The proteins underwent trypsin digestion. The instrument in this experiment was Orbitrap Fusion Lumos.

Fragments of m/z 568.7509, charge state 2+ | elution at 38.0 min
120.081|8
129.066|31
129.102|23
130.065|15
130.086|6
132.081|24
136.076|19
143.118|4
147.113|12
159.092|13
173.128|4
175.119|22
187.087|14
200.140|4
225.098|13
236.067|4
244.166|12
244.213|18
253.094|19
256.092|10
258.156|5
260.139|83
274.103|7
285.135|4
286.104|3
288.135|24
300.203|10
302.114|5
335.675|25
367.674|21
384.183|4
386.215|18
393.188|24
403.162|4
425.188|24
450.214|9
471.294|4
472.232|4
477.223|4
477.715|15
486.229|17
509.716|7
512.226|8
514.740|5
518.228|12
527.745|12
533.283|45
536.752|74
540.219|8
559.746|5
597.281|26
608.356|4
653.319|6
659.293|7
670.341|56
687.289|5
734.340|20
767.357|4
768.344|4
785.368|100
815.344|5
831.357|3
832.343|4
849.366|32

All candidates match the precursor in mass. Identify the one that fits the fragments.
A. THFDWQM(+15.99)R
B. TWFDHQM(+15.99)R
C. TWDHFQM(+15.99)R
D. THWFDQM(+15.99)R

Option C: TWDHFQM(+15.99)R. Matching b and y ions: 5 for A, 8 for B, 13 for C and 6 for D.

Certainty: 99%
What each peak is: 175.119 is y1, 450.214 is y3, 597.281 is y4, 734.340 is y5, 367.674 is y5²⁺, 849.366 is y6, 425.188 is y6²⁺, 518.228 is y7²⁺, 288.135 is b2, 403.162 is b3, 540.219 is b4, 687.289 is b5, 815.344 is b6, 258.156 is y2-CH4SO, 386.215 is y3-CH4SO, 533.283 is y4-CH4SO, 670.341 is y5-CH4SO, 335.675 is y5-CH4SO²⁺, 785.368 is y6-CH4SO, 831.357 is y6-H2O, 832.343 is y6-NH3, 393.188 is y6-CH4SO²⁺, 486.229 is y7-CH4SO²⁺, 509.716 is y7-NH3²⁺, 260.139 is a2, 512.226 is a4, 659.293 is a5, 536.752 is precursor-CH4SO²⁺, 559.746 is precursor-H2O²⁺, 120.081 is imm F, 159.092 is imm W